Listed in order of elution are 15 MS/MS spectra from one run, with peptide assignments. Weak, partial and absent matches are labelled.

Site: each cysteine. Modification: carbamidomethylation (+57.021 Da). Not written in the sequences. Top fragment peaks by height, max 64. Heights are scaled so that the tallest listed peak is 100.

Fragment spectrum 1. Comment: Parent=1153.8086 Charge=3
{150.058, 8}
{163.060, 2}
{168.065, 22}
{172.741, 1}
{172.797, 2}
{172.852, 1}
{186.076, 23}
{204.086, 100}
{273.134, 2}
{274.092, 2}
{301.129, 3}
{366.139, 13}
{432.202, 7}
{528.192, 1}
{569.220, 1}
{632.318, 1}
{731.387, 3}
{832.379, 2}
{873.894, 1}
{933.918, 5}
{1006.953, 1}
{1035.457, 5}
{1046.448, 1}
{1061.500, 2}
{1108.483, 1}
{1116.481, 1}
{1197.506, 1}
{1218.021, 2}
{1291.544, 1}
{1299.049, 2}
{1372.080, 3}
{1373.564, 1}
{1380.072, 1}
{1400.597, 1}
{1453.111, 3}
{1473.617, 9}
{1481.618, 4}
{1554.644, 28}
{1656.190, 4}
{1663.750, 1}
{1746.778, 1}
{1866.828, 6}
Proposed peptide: HYTNSSQDVTVPCR plus an N-glycan near 1794 Da; its composition is open, taking the precursor as the M+2 isotope peak
Confidence: 90%
Competing matches: none in contention
Precursor neutral mass: 3458.404 Da
Peak assignments: 432.202 is y3; 632.318 is y5; 731.387 is y6; 1061.500 is y9; 301.129 is b2; 273.134 is a2; 168.065 is HexNAc-2H2O oxonium; 186.076 is HexNAc-H2O oxonium; 204.086 is HexNAc oxonium; 366.139 is HexHexNAc oxonium; 528.192 is Hex2HexNAc oxonium; 832.379 is Y0(2+); 933.918 is Y1(2+); 1006.953 is Y1+Fuc(2+); 1035.457 is Y2(2+); 1108.483 is Y2+Fuc(2+); 1197.506 is Y4(2+); 1663.750 is Y0; 1866.828 is Y1

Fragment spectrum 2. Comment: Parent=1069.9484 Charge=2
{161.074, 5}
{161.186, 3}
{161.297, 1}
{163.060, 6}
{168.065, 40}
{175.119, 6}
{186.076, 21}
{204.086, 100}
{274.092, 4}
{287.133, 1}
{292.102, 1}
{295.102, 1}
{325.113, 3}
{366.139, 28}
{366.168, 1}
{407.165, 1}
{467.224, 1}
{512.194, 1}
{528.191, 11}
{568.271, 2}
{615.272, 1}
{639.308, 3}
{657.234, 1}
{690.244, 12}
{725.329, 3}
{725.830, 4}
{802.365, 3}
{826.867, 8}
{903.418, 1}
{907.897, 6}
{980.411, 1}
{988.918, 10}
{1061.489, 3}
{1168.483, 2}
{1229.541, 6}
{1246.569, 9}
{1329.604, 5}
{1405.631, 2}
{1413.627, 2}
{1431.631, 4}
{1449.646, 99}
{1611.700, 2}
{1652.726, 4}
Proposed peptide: ANGTTYATYER plus an N-glycan near 892 Da; its composition is open
Confidence: 90%
Competing matches: none in contention
Precursor neutral mass: 2137.882 Da
Peak assignments: 175.119 is y1; 467.224 is y3; 568.271 is y4; 639.308 is y5; 802.365 is y6; 903.418 is y7; 1061.489 is y9; 287.133 is y2-NH3; 168.065 is HexNAc-2H2O oxonium; 186.076 is HexNAc-H2O oxonium; 204.086 is HexNAc oxonium; 366.139 is HexHexNAc oxonium; 528.191 is Hex2HexNAc oxonium; 725.329 is Y1(2+); 826.867 is Y2(2+); 907.897 is Y3(2+); 988.918 is Y4(2+); 1246.569 is Y0; 1449.646 is Y1; 1652.726 is Y2; 366.168 is internal TTY; 725.830 is Y1(2+) isotope

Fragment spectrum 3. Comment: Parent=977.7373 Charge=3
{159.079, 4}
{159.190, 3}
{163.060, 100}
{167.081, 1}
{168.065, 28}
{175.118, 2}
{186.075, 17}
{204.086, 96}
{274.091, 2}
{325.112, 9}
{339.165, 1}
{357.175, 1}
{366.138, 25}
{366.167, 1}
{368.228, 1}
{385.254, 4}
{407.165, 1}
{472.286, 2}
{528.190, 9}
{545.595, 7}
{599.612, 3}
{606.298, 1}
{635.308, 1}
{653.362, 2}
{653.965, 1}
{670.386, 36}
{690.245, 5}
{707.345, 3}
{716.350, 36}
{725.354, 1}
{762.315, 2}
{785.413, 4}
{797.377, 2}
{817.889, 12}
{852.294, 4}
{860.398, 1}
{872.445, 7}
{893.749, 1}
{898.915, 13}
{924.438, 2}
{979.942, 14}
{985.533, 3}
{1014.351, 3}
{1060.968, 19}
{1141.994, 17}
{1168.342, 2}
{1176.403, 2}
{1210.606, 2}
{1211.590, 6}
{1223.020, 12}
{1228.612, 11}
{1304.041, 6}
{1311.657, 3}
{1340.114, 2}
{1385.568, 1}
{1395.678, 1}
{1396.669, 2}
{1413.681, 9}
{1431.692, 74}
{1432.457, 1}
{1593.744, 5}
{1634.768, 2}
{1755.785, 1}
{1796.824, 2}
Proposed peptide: EN(HexNAc2Hex8)ISDPTSPLR
Confidence: 90%
Competing matches: none in contention
Precursor neutral mass: 2930.190 Da
Peak assignments: 175.118 is y1; 385.254 is y3; 472.286 is y4; 670.386 is y6; 785.413 is y7; 872.445 is y8; 985.533 is y9; 357.175 is b3; 368.228 is y3-NH3; 653.362 is y6-NH3; 339.165 is b3-H2O; 168.065 is HexNAc-2H2O oxonium; 186.075 is HexNAc-H2O oxonium; 204.086 is HexNAc oxonium; 366.138 is HexHexNAc oxonium; 528.190 is Hex2HexNAc oxonium; 545.595 is Y2(3+); 599.612 is Y3(3+); 716.350 is Y1(2+); 817.889 is Y2(2+); 898.915 is Y3(2+); 979.942 is Y4(2+); 1060.968 is Y5(2+); 1228.612 is Y0; 1431.692 is Y1; 1634.768 is Y2; 1796.824 is Y3

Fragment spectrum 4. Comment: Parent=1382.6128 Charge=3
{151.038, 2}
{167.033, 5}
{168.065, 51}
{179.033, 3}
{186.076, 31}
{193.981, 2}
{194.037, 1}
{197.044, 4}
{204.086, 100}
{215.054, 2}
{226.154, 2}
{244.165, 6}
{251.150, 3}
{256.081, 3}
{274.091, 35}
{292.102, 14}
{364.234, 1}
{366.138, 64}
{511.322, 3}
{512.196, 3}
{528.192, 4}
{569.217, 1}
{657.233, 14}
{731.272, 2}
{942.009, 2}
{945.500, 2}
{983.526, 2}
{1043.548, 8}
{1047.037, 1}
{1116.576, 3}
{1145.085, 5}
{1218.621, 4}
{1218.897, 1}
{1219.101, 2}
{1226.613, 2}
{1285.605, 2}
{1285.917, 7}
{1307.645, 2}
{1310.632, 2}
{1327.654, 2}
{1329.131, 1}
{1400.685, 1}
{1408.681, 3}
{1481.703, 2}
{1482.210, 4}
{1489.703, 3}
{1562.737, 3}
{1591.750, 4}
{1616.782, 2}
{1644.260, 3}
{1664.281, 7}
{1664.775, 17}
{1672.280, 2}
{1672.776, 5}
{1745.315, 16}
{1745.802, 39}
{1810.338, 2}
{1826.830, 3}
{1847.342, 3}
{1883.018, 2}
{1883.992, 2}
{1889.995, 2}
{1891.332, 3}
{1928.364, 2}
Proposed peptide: LHINHNN(HexNAc5Hex5Fuc1NeuAc1)LTESVGPLPK
Confidence: 90%
Competing matches: none in contention
Precursor neutral mass: 4144.817 Da
Peak assignments: 244.165 is y2; 511.322 is y5; 251.150 is b2; 364.234 is b3; 226.154 is y2-H2O; 168.065 is HexNAc-2H2O oxonium; 186.076 is HexNAc-H2O oxonium; 204.086 is HexNAc oxonium; 274.091 is NeuAc-H2O oxonium; 292.102 is NeuAc oxonium; 366.138 is HexHexNAc oxonium; 512.196 is HexHexNAcFuc oxonium; 528.192 is Hex2HexNAc oxonium; 657.233 is HexHexNAcNeuAc oxonium; 942.009 is Y0(2+); 1043.548 is Y1(2+); 1116.576 is Y1+Fuc(2+); 1145.085 is Y2(2+); 1883.018 is Y0

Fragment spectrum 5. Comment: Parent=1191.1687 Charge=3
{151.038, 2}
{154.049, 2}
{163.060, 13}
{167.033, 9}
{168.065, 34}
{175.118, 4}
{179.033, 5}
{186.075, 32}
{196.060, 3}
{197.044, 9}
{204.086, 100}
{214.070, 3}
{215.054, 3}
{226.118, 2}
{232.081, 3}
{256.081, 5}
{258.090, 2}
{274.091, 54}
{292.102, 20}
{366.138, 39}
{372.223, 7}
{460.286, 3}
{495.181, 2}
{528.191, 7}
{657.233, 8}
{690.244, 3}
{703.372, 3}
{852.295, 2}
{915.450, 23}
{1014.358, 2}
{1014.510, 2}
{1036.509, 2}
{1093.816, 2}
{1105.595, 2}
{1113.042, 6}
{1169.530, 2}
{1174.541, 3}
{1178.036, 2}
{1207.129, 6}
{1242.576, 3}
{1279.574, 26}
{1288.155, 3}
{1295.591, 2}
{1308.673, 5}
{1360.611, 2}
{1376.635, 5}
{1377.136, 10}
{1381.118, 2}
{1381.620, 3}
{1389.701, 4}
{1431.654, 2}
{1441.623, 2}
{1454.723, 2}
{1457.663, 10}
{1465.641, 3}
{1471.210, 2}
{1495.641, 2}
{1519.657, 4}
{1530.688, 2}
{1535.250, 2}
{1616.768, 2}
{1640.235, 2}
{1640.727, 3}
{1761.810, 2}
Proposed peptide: GLTFQQNASSM(ox)CVPDQDTAIR plus an N-glycan near 1216 Da; its composition is open
Confidence: 90%
Competing matches: none in contention
Precursor neutral mass: 3570.484 Da
Peak assignments: 175.118 is y1; 460.286 is y4; 703.372 is y6; 915.450 is y8; 1014.510 is y9; 1174.541 is y10; 1495.641 is y13; 1431.654 is y13-CH4SO; 1519.657 is b14-H2O; 168.065 is HexNAc-2H2O oxonium; 186.075 is HexNAc-H2O oxonium; 204.086 is HexNAc oxonium; 366.138 is HexHexNAc oxonium; 528.191 is Hex2HexNAc oxonium; 1178.036 is Y0(2+); 1279.574 is Y1(2+); 1381.118 is Y2(2+); 1381.620 is Y2(2+) isotope

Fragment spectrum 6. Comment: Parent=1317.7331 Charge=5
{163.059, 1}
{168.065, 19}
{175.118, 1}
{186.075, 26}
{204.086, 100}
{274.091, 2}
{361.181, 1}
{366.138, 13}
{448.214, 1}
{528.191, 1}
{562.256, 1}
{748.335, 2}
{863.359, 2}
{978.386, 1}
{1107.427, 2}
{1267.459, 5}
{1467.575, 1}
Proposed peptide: no peptide assigned
Precursor neutral mass: 6583.629 Da

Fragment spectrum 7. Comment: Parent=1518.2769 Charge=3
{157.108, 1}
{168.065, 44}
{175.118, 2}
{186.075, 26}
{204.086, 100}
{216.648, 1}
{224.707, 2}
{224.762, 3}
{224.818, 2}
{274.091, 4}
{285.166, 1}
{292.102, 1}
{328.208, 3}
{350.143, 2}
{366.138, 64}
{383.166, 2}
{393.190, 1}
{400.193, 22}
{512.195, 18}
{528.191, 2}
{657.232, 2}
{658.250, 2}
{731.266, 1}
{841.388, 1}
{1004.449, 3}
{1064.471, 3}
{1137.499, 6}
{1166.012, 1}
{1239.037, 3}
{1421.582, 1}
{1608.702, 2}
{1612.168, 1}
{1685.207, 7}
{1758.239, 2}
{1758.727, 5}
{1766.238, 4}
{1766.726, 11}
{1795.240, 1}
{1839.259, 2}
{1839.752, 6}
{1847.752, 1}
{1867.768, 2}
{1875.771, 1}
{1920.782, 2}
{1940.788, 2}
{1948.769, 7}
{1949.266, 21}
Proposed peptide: RQDPASWN(HexNAc6Hex6Fuc1NeuAc1)ETFAEMSR
Confidence: 90%
Competing matches: none in contention
Precursor neutral mass: 4551.809 Da
Peak assignments: 175.118 is y1; 393.190 is y3; 285.166 is b2; 400.193 is b3; 841.388 is b7; 157.108 is y1-H2O; 383.166 is b3-NH3; 168.065 is HexNAc-2H2O oxonium; 186.075 is HexNAc-H2O oxonium; 204.086 is HexNAc oxonium; 274.091 is NeuAc-H2O oxonium; 292.102 is NeuAc oxonium; 366.138 is HexHexNAc oxonium; 512.195 is HexHexNAcFuc oxonium; 528.191 is Hex2HexNAc oxonium; 657.232 is HexHexNAcNeuAc oxonium; 1064.471 is Y1(2+); 1137.499 is Y1+Fuc(2+); 1166.012 is Y2(2+); 1239.037 is Y2+Fuc(2+)

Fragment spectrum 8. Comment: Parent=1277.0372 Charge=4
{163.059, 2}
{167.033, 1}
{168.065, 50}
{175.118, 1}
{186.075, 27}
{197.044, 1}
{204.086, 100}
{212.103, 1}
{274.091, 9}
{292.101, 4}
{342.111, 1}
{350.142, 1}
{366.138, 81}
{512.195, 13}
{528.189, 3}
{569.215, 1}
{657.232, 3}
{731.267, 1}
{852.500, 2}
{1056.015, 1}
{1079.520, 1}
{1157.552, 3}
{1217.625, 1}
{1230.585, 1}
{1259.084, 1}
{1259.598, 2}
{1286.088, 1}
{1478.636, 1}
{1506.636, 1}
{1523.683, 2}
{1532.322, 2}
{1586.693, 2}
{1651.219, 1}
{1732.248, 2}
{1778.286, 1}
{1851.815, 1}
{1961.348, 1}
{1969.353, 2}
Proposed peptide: no reliable match
Precursor neutral mass: 5104.120 Da

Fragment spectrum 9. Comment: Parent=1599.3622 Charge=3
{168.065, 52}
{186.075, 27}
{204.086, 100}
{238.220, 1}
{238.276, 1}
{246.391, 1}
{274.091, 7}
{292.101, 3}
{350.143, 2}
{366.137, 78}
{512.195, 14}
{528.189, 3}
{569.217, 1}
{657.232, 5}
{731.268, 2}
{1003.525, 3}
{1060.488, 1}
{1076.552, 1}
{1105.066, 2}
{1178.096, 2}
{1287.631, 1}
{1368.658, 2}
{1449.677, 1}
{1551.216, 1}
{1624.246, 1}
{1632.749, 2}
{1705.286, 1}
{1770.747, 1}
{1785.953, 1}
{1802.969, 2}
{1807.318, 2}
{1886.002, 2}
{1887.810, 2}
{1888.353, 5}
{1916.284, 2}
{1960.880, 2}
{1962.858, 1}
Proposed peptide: not identified
Precursor neutral mass: 4795.065 Da

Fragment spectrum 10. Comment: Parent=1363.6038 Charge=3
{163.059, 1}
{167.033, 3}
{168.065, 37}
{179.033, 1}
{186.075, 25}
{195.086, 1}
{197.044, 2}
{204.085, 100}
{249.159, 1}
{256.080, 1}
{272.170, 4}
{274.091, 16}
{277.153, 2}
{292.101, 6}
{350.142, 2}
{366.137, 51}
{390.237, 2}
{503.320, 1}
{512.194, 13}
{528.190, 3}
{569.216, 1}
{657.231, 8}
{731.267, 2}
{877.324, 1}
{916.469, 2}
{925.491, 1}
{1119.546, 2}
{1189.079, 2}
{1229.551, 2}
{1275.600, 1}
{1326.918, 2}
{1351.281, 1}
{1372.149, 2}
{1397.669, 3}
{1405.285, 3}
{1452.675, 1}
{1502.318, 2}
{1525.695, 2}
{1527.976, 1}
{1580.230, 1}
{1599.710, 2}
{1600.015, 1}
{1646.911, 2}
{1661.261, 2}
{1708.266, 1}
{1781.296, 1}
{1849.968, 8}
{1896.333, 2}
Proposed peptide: YIIILDPAISGNETK, glycosylated (about 2442 Da of glycan, composition uncertain)
Confidence: 90%
Competing matches: none in contention
Precursor neutral mass: 4087.790 Da
Peak assignments: 916.469 is y9; 277.153 is b2; 390.237 is b3; 503.320 is b4; 249.159 is a2; 168.065 is HexNAc-2H2O oxonium; 186.075 is HexNAc-H2O oxonium; 204.085 is HexNAc oxonium; 366.137 is HexHexNAc oxonium; 512.194 is HexHexNAcFuc oxonium; 528.190 is Hex2HexNAc oxonium; 925.491 is Y1(2+); 1189.079 is Y4(2+); 1646.911 is Y0; 1849.968 is Y1

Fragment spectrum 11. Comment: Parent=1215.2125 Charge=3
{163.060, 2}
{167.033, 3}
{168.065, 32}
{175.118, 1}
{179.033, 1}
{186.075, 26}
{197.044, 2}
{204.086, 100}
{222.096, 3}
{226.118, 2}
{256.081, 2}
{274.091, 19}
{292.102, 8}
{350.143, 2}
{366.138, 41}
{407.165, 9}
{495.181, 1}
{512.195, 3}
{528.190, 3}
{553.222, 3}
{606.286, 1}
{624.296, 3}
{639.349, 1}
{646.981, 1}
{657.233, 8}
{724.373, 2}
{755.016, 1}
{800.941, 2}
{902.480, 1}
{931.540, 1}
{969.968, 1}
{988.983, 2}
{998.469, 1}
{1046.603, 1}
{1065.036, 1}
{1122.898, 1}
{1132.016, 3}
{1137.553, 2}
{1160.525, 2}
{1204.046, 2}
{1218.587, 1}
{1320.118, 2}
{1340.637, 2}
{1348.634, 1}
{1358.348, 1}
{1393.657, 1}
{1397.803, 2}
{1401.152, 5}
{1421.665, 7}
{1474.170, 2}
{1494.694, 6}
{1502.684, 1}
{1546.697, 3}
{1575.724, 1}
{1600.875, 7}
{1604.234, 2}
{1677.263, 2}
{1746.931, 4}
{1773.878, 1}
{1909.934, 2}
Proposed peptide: no reliable match
Precursor neutral mass: 3642.616 Da

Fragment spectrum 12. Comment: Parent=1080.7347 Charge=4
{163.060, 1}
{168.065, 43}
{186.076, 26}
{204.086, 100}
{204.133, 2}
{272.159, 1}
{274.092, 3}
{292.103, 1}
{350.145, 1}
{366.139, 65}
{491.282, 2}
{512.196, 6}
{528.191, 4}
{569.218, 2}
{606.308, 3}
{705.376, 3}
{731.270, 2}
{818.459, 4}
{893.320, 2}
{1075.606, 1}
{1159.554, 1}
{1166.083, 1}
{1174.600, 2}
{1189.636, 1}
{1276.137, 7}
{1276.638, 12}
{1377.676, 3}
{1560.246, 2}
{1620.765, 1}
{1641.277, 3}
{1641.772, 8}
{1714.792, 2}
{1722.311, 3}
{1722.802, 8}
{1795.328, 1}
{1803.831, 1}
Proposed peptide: GLTLQNSQWMNGTVIVDSTVGK, glycosylated (about 1972 Da of glycan, composition uncertain)
Confidence: 90%
Competing matches: none in contention
Precursor neutral mass: 4318.910 Da
Peak assignments: 204.133 is y2; 491.282 is y5; 606.308 is y6; 705.376 is y7; 818.459 is y8; 1075.606 is y11; 1189.636 is y12; 272.159 is b3; 1159.554 is b10; 168.065 is HexNAc-2H2O oxonium; 186.076 is HexNAc-H2O oxonium; 204.086 is HexNAc oxonium; 366.139 is HexHexNAc oxonium; 512.196 is HexHexNAcFuc oxonium; 528.191 is Hex2HexNAc oxonium; 1174.600 is Y0(2+); 1276.137 is Y1(2+); 1377.676 is Y2(2+); 1620.765 is Y5(2+); 1276.638 is Y1(2+) isotope

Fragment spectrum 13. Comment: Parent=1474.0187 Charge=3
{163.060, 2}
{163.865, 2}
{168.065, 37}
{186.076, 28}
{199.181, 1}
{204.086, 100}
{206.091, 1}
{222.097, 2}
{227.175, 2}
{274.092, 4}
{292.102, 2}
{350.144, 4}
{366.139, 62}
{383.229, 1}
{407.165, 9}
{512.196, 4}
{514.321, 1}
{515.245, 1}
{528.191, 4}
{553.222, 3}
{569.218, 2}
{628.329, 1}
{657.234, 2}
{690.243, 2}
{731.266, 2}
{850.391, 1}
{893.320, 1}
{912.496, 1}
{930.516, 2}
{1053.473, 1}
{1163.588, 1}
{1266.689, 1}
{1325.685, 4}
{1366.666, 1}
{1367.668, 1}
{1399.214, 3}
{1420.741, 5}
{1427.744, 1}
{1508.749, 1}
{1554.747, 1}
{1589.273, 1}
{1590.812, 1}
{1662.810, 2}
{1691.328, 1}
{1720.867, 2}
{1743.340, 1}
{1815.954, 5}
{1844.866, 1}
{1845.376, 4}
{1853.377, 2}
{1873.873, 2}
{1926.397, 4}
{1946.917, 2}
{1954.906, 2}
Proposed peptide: LLISSLSESPASVSILSQADNTSK plus an N-glycan near 1972 Da; its composition is open, taking the precursor as the M+1 isotope peak
Confidence: 90%
Competing matches: none in contention
Precursor neutral mass: 4419.034 Da
Peak assignments: 850.391 is y8; 1163.588 is y11; 1420.741 is y14; 227.175 is b2; 514.321 is b5; 930.516 is b9; 912.496 is b9-H2O; 1266.689 is b13-H2O; 199.181 is a2; 168.065 is HexNAc-2H2O oxonium; 186.076 is HexNAc-H2O oxonium; 204.086 is HexNAc oxonium; 366.139 is HexHexNAc oxonium; 512.196 is HexHexNAcFuc oxonium; 528.191 is Hex2HexNAc oxonium; 1325.685 is Y1(2+); 1589.273 is Y4(2+)

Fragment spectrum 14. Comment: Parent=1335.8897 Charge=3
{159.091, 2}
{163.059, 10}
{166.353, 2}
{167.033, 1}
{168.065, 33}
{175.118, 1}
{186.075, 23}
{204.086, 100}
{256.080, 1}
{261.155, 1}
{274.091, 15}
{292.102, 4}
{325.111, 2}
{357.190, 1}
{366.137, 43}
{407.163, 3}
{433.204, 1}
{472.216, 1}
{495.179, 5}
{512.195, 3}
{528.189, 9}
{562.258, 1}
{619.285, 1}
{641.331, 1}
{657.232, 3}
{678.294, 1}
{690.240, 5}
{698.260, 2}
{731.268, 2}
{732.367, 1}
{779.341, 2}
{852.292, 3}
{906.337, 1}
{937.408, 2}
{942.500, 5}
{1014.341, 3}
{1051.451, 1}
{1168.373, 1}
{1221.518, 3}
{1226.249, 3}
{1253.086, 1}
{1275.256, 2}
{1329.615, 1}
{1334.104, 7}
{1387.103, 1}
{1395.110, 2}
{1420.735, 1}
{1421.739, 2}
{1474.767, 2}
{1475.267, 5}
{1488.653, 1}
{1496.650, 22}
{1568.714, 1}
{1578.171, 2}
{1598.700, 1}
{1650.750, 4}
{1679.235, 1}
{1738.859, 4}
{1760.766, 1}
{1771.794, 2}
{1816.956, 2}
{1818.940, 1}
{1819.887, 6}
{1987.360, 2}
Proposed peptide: FDGLWIDMNEPSSFVNGTTTNQCR, glycosylated (about 1216 Da of glycan, composition uncertain)
Confidence: 90%
Competing matches: none in contention
Precursor neutral mass: 4004.647 Da
Peak assignments: 175.118 is y1; 678.294 is y5; 779.341 is y6; 937.408 is y8; 1051.451 is y9; 1568.714 is y14; 433.204 is b4; 619.285 is b5; 732.367 is b6; 1221.518 is b10; 168.065 is HexNAc-2H2O oxonium; 186.075 is HexNAc-H2O oxonium; 204.086 is HexNAc oxonium; 366.137 is HexHexNAc oxonium; 528.189 is Hex2HexNAc oxonium; 1395.110 is Y0(2+); 1496.650 is Y1(2+); 357.190 is internal GLW; 472.216 is internal DGLW; 159.091 is imm(W)

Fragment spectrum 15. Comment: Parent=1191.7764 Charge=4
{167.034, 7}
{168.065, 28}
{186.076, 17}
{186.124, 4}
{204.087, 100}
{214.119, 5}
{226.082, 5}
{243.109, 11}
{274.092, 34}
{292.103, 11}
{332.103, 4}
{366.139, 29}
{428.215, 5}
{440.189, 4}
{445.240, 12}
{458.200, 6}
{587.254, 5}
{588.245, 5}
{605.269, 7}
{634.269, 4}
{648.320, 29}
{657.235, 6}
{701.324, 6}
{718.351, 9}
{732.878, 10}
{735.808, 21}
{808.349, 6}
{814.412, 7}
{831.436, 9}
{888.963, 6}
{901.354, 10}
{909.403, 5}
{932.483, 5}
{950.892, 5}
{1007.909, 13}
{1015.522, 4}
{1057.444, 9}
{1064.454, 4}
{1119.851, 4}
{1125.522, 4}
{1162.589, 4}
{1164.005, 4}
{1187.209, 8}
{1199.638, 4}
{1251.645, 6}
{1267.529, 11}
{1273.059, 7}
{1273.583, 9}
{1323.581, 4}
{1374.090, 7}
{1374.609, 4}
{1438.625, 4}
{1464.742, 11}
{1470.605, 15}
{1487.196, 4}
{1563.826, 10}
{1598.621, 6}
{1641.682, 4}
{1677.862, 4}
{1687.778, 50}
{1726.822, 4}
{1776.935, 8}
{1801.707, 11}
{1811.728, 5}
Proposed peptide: none found
Precursor neutral mass: 4763.076 Da

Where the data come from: Enzyme used for proteolysis: trypsin. Which fragmentation method? HCD.